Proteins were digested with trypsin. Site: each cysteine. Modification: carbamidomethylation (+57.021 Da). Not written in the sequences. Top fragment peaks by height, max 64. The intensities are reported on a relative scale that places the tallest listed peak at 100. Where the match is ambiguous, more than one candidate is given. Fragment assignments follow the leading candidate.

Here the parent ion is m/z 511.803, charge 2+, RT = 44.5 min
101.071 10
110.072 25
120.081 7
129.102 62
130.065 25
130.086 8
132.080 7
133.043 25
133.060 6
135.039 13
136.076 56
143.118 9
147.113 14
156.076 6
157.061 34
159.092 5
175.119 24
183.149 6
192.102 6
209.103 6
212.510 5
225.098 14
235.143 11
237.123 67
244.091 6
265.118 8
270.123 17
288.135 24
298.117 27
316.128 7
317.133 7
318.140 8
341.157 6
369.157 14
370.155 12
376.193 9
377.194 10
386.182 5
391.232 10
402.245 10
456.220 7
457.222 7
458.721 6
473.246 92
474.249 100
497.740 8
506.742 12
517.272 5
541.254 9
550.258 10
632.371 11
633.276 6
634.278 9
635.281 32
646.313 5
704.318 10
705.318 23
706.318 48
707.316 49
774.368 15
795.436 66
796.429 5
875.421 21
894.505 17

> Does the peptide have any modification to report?
No, none.

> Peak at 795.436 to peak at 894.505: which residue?
Measured gap 99.069 versus residue mass 99.068: a match to valine (V).

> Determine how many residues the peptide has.
Its length is 9 residues.

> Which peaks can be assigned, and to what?
imm. Y: 136.076
y1: 175.119
b3: 391.232
y6: 632.371
y7: 795.436
y8: 894.505

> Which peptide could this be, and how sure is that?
{"KVYGTVLSR": 0.99}
Likely also present: EWACPGSGR (2+), giving b2 316.128, y4 376.193, y5 473.246, y6 633.276, y7 704.318